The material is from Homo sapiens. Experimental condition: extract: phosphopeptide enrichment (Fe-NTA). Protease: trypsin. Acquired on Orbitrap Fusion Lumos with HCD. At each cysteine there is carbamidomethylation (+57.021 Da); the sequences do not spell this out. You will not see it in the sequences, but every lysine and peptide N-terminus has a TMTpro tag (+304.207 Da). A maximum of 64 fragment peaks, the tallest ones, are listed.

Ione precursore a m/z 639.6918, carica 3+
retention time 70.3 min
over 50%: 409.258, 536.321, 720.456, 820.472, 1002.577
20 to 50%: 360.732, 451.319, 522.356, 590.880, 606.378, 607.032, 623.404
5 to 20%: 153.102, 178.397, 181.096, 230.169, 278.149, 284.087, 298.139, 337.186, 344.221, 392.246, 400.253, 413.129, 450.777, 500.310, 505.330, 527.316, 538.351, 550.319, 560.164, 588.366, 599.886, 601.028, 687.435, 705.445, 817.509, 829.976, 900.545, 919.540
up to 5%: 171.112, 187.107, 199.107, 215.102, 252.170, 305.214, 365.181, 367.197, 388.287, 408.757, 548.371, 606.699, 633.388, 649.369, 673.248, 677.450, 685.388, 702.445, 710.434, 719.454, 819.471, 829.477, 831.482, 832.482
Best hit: SLTVDVT[Phospho]PPTAK
Estimated probability: 99%
Modifications: phosphorylation on T7
Formula: C70[13C]14H144N15[15N]4O28P
Calculated monoisotopic mass: 1916.0517 Da
Precursor error: +1.0 ppm
Bonds covered: 11 of 11
Taxon: Homo sapiens
Peptide ends: one end was not made by the enzyme
Residues whose order the peaks leave open: none
Identified fragments: 171.112 internal PT-CO, 181.096 internal PT-H2O, 187.107 internal VD-CO, 199.107 internal PT, 215.102 internal VD, 305.214 tag ion, 360.732 y4++, 367.197 internal PPTA, 392.246 b1, 400.253 y5-H2O++, 409.258 y5++, 450.777 y6-H3PO4++, 451.319 y1, 500.310 y7-H3PO4++, 505.330 b2, 522.356 y2, 588.366 b3-H2O, 606.378 b3, 607.032 parent-H3PO4+++, 623.404 y3, 677.450 a4, 687.435 b4-H2O, 702.445 y4-H2O, 705.445 b4, 720.456 y4, 817.509 y5, 820.472 b5, 900.545 y6-H3PO4, 919.540 b6, 1002.577 b7-H3PO4